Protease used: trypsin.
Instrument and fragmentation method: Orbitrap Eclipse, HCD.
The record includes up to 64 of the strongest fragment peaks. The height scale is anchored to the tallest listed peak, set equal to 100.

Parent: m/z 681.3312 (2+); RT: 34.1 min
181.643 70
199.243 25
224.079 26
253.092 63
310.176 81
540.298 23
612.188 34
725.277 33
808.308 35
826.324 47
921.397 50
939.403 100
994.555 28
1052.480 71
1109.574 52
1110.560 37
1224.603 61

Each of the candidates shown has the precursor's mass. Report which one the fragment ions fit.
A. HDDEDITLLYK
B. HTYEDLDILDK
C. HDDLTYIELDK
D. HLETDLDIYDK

(A)

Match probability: 99%
Peaks accounted for: [(310.176, "y(2)"), (994.555, "y(8)"), (1109.574, "y(9)"), (1224.603, "y(10)"), (253.092, "b(2)"), (612.188, "b(5)"), (725.277, "b(6)"), (826.324, "b(7)"), (939.403, "b(8)"), (1052.480, "b(9)"), (808.308, "b(7)-H2O"), (921.397, "b(8)-H2O")]